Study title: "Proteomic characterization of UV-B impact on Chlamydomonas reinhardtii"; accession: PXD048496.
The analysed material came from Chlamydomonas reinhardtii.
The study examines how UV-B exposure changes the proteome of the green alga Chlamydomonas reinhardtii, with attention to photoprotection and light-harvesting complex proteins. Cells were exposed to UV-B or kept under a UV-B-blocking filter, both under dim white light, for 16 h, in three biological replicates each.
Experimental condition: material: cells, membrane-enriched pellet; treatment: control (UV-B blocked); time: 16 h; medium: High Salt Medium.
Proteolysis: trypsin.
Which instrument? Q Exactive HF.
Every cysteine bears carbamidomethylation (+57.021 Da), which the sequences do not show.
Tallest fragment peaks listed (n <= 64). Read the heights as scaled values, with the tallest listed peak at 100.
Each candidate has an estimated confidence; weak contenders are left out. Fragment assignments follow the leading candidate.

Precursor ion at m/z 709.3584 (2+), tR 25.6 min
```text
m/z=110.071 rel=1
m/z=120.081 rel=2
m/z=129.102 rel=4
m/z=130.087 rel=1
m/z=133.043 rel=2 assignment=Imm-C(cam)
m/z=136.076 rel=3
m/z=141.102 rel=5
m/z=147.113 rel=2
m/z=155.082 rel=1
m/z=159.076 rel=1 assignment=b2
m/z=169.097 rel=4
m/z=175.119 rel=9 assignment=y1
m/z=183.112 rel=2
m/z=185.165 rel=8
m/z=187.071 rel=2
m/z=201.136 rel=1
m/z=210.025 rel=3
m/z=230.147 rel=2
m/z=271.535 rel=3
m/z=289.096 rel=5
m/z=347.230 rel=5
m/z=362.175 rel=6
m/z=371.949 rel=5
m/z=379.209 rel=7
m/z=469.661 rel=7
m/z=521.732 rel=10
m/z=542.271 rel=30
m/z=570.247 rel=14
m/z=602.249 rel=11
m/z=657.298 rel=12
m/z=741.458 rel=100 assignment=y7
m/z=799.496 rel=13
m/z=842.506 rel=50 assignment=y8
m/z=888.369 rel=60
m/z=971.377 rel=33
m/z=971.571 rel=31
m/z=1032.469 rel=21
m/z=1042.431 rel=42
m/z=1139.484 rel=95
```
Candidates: {"GTCQETPLTAAIR": 0.90}
Molecular formula: C58H100N18O21S | Protein match: Terpene cyclase/mutase family member (CHLRE_01g011100v5, A0A2K3E5J2) | Position in protein: 276-288 | Protein's organism: Chlamydomonas reinhardtii | Order taken from the database: G1-T2, C3-E5, P7-I12
Probable co-eluting peptide: IVPAM[Oxidation]CADYGFR/2 at m/z 708.32, with y3 379.21, y4 542.27, y5 657.30, y7 888.37